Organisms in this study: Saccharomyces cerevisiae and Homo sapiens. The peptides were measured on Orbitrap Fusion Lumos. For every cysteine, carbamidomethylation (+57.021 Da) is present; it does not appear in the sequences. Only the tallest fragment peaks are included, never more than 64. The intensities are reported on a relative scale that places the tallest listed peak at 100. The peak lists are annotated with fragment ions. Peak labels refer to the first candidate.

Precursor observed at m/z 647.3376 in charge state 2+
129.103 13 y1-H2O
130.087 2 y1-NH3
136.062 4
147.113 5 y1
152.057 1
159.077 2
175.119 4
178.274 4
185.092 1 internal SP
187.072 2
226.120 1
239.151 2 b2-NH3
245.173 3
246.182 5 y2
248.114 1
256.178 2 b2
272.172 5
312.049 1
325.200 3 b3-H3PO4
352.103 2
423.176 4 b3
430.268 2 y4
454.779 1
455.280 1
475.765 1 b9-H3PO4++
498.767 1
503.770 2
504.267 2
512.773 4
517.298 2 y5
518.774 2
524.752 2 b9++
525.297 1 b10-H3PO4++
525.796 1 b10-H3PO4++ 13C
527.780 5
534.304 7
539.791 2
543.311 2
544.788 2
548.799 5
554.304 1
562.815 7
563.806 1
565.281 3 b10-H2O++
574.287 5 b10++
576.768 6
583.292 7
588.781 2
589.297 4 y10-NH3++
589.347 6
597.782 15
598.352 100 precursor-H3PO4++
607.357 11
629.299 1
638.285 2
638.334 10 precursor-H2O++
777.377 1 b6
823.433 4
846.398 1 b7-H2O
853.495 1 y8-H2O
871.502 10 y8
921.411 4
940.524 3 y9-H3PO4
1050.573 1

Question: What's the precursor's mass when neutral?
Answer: Subtract 1.00728 from the m/z and multiply the result by 2: 1292.661 Da.

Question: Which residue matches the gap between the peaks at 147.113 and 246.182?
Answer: Here the gap is 99.069, a match for valine (V) with its residue mass of 99.068.

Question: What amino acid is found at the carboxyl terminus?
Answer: Lysine [K].

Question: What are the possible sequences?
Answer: VRS(ph)PTRSPSVK
Confidence: confident

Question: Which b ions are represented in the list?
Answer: b2, b3, b6, b9 and b10.

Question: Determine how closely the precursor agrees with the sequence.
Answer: Using the theoretical m/z of 647.3374, one obtains an error of +0.3 ppm.

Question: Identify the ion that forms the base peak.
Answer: mz=598.352; ion=precursor-H3PO4++; description=the whole peptide after loss of phosphoric acid

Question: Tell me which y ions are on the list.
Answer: y1, y2, y4, y5 and y8.